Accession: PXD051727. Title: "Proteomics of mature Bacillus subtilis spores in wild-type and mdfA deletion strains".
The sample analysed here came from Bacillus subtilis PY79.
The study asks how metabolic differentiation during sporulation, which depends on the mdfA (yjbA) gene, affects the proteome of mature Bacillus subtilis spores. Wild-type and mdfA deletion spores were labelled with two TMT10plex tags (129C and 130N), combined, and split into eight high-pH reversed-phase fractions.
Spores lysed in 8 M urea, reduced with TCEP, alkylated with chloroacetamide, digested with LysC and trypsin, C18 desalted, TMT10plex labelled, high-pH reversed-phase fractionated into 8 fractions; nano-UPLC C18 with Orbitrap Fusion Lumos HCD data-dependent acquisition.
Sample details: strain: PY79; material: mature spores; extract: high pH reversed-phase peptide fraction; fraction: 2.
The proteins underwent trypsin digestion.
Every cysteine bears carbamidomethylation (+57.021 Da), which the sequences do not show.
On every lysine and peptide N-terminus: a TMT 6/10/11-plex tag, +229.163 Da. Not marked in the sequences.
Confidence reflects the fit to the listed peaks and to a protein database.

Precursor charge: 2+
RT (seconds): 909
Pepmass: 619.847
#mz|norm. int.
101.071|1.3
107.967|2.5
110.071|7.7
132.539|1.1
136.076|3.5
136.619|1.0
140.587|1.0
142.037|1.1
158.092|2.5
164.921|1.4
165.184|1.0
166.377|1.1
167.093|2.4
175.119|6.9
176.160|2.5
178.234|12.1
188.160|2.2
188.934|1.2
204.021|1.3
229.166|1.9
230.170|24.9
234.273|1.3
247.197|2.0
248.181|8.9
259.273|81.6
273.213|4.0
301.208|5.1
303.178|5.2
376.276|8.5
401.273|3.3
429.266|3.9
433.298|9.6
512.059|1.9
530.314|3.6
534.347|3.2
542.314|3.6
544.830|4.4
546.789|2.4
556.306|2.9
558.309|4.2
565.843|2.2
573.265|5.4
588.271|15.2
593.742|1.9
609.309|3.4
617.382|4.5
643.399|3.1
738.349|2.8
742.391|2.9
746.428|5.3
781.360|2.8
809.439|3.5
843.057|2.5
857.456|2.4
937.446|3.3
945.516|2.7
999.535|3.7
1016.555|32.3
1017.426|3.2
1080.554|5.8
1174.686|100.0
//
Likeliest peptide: AQEM[Oxidation]TGK (90%)
Bond coverage: 6 of 6; Protein match: UPF0354 protein YtpQ (ytpQ, O34496); Location: 80-86; Protein's organism: Bacillus subtilis; Neutral mass: 1237.679 Da; Residues whose order the peaks leave open: none
Peak assignments: cleaved tag at 230.17; y2 at 433.30; y1 at 376.28; y5-CH4SO at 746.43; b1 at 301.21; y4-CH4SO at 617.38; b3 at 558.31; a1 at 273.21; b2 at 429.27; a3 at 530.31; a2 at 401.27; y3 at 534.35; b5-CH4SO at 742.39; imm(Q) at 101.07